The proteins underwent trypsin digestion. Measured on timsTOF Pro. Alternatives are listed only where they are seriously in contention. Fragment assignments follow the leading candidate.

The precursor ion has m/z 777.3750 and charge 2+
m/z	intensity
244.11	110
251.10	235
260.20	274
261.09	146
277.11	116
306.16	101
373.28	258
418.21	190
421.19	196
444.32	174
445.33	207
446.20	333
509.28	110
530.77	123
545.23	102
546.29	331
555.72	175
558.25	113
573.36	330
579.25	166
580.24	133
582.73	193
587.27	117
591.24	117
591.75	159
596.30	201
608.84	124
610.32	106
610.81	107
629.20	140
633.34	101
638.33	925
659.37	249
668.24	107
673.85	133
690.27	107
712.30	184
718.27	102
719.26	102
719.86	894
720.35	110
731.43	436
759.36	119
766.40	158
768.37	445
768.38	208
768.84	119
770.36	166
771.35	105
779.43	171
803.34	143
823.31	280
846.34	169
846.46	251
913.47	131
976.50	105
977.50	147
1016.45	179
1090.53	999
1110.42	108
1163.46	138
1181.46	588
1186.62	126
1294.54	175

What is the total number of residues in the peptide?
14 residues.

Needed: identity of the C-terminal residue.
K, lysine.

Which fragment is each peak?
251.10 [a2+] | 260.20 [y2+] | 261.09 [b2-H2O+] | 373.28 [y3+] | 444.32 [y4+] | 446.20 [b4-H2O+] | 555.72 [b10++] | 573.36 [y5+] | 579.25 [b5+] | 582.73 [b11-NH3++] | 591.24 [b11++] | 638.33 [y12++] | 690.27 [b6-H2O+] | 719.86 [y13++] | 731.43 [y7+] | 768.37 [prec-H2O++] | 823.31 [b7+] | 846.46 [y8+] | 1090.53 [y10+] | 1110.42 [b10+] | 1163.46 [b11-H2O+] | 1181.46 [b11+] | 1294.54 [b12+]

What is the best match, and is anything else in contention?
DYGKDEDSAEALLK, 99%